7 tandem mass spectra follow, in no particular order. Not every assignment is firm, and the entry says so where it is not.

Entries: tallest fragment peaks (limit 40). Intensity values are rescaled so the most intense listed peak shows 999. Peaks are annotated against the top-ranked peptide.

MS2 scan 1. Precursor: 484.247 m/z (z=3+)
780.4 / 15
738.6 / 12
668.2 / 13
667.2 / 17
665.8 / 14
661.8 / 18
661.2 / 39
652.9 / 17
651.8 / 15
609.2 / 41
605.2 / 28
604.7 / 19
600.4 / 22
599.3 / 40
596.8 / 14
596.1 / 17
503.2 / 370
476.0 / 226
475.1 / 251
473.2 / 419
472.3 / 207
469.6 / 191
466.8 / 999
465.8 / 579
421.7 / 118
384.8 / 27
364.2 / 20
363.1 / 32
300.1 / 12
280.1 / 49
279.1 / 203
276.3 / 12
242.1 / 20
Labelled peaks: 242.1 = b2; 279.1 = b7-H2O^3+ or b7-NH3^3+; 363.1 = b6^2+; 421.7 = y7^2+; 473.2 = y8^2+; 475.1 = b8^2+; 599.3 = y5; 605.2 = y10^2+; 609.2 = b5
Top hit: LKEC[+31.9898]CDKPLLEK
Match confidence: outside chance, 25%
Lower-ranked matches: LKECC[+31.9898]DKPLLEK, outside chance, 10%; none of these, favoured, 65%
Measured neutral mass: 1449.719 Da

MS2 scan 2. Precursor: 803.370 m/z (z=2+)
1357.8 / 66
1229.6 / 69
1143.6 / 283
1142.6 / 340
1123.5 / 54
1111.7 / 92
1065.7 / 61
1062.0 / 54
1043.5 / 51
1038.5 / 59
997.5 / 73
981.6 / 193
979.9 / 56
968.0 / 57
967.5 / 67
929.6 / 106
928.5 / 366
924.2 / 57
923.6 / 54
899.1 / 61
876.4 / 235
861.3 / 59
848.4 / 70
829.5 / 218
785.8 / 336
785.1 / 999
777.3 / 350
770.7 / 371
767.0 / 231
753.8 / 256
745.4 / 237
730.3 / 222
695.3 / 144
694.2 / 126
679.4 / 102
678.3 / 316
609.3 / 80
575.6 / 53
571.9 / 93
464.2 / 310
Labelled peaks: 464.2 = y4; 678.3 = y6; 679.4 = y6 isotope; 730.3 = b7; 777.3 = y7; 829.5 = b8; 876.4 = y8; 928.5 = b9; 929.6 = b9 isotope; 1043.5 = b10; 1142.6 = b11; 1143.6 = b11 isotope; 1229.6 = b12; 1357.8 = b13
Top hit: TPEVTCVVVDVSQDD
Match confidence: probable, 90%
Measured neutral mass: 1604.725 Da

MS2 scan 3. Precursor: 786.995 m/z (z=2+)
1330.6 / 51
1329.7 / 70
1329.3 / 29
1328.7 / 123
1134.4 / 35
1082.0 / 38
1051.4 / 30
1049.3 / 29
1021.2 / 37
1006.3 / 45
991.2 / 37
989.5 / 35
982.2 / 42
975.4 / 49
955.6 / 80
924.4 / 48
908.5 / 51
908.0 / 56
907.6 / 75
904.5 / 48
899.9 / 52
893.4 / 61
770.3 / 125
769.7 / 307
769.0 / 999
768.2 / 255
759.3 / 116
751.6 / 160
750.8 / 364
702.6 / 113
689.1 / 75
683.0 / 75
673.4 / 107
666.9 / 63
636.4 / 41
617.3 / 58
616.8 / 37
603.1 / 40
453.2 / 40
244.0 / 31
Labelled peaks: 244.0 = y2; 453.2 = b4; 616.8 = y10^2+; 617.3 = y5; 673.4 = y11^2+; 893.4 = y7; 955.6 = b8; 989.5 = y8-NH3; 1006.3 = y8; 1328.7 = b11
Top hit: LLLLLIEFPYLPK selected as M+1
Match confidence: probable, 85%
Lower-ranked matches: none of these, outside chance, 15%
Measured neutral mass: 1571.975 Da (M+1 peak)

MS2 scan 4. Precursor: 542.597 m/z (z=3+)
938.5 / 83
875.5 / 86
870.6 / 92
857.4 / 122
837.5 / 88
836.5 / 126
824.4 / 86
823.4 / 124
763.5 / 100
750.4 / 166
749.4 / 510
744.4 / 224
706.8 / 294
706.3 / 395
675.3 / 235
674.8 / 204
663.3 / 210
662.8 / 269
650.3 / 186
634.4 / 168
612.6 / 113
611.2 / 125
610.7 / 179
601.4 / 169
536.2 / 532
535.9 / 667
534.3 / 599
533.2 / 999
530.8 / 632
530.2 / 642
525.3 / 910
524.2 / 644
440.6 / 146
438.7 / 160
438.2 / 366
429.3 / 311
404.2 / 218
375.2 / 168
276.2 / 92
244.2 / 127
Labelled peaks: none
Top hit: none found
Measured neutral mass: 1624.769 Da

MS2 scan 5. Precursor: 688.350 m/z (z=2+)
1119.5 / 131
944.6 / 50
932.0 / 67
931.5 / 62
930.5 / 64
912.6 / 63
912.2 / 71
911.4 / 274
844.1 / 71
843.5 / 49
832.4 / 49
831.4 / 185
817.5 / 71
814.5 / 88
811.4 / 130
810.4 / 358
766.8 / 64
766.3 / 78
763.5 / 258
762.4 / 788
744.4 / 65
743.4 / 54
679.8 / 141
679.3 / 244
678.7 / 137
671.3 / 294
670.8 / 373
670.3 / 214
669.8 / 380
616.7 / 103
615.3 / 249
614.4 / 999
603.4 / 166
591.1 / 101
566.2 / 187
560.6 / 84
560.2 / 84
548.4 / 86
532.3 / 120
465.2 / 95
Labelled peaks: 465.2 = b4; 566.2 = b5; 614.4 = y7; 615.3 = y7 isotope; 679.3 = prec-H2O^2+; 744.4 = b7-H2O; 762.4 = b7; 763.5 = b7 isotope; 810.4 = y9; 811.4 = y9 isotope; 831.4 = a8; 911.4 = y10
Top hit: TSYITPVPGGVGPM
Match confidence: uncertain, 60%
Lower-ranked matches: none of these, uncertain, 40%
Measured neutral mass: 1374.685 Da

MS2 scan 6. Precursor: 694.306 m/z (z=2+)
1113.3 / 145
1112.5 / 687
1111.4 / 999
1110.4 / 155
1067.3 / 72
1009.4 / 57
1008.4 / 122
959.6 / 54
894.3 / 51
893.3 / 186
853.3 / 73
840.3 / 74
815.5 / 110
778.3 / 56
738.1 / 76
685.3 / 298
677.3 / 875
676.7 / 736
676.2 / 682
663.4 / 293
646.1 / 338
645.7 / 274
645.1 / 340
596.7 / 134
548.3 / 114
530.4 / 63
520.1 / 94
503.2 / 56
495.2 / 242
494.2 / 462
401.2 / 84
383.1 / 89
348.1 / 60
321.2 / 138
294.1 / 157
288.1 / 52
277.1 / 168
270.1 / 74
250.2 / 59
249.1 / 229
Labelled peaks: 249.1 = a2; 277.1 = b2; 321.2 = y3; 495.2 = b4; 685.3 = prec-H2O^2+; 738.1 = b6; 778.3 = y7; 853.3 = b7; 893.3 = y8; 894.3 = y8 isotope; 1008.4 = y9; 1009.4 = y9 isotope; 1067.3 = b9; 1111.4 = y10; 1112.5 = y10 isotope
Top hit: YICDN[+0.9840]QDTISSK
Match confidence: favoured, 65%
Lower-ranked matches: YICDNQ[+0.9840]DTISSK, outside chance, 25%
Measured neutral mass: 1386.597 Da

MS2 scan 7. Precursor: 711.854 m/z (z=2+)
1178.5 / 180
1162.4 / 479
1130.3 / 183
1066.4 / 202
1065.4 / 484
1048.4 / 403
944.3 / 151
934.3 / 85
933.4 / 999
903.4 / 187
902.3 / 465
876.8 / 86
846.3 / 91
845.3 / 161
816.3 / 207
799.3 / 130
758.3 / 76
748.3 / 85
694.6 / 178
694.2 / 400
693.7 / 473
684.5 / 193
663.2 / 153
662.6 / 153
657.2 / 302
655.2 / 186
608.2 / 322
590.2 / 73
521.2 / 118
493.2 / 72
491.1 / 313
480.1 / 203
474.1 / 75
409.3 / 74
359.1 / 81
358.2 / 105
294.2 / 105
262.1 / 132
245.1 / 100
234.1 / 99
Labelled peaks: 245.1 = b2; 358.2 = b3; 493.2 = a4; 521.2 = b4; 590.2 = y10^2+; 657.2 = y5; 663.2 = y11^2+; 748.3 = b7-H2O; 758.3 = y6; 845.3 = y7; 846.3 = y7 isotope; 902.3 = y8; 903.4 = y8 isotope; 1048.4 = y9-NH3; 1065.4 = y9; 1066.4 = y9 isotope; 1178.5 = y10
Top hit: PFIYGSTPQQER
Match confidence: secure, 99%
Measured neutral mass: 1421.693 Da

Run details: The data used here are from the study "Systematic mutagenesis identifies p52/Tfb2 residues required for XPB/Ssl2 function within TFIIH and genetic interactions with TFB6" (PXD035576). Sample species: Saccharomyces cerevisiae. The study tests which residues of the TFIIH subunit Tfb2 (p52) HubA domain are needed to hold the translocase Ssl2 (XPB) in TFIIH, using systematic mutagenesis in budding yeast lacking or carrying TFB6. Peptides were produced with trypsin as the protease. Acquired on Orbitrap Eclipse. Low-resolution MS/MS; allow 0.5 m/z on fragment masses.